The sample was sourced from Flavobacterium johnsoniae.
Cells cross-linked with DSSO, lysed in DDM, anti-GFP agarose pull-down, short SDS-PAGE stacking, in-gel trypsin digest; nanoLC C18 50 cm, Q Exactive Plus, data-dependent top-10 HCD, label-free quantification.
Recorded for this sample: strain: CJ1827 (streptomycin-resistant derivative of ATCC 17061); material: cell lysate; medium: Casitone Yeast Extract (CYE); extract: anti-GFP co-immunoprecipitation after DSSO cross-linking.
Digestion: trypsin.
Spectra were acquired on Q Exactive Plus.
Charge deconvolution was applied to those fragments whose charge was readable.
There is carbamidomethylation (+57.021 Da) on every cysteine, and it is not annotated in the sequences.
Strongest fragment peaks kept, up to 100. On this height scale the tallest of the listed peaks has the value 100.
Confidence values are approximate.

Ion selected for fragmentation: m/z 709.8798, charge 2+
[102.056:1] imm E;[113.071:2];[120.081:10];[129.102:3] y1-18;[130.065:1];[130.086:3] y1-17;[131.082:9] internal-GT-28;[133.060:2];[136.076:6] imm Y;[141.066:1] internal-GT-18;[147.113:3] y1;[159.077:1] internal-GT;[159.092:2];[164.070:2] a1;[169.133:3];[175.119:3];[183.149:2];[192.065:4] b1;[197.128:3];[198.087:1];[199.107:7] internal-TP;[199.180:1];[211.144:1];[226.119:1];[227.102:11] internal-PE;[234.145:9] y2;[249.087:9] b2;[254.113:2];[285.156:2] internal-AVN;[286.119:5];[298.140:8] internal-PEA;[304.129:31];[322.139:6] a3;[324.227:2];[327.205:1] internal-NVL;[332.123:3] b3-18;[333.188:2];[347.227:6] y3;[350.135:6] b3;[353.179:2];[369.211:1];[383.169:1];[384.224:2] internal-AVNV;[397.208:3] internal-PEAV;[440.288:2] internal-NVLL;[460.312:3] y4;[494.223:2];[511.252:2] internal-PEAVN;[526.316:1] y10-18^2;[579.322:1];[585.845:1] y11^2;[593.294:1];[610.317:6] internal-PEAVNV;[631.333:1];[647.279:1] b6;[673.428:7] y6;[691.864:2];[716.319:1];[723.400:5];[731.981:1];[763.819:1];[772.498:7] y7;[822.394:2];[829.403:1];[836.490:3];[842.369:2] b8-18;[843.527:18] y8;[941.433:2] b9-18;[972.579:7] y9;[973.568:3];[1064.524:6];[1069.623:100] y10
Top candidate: (+27.99)-YGTPEAVNVLLSK
Match probability: 0.85
Other contenders: n/a
Mods: formylation on the N-terminus
Calculated mass: 1417.7453 Da
Mass error: -0.2 ppm
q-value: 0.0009
Protein match: Ankyrin (Fjoh_4067, A5FCJ6)
Location: 337-349
Taxon: Flavobacterium johnsoniae
Residues the ladder does not order: N8-V9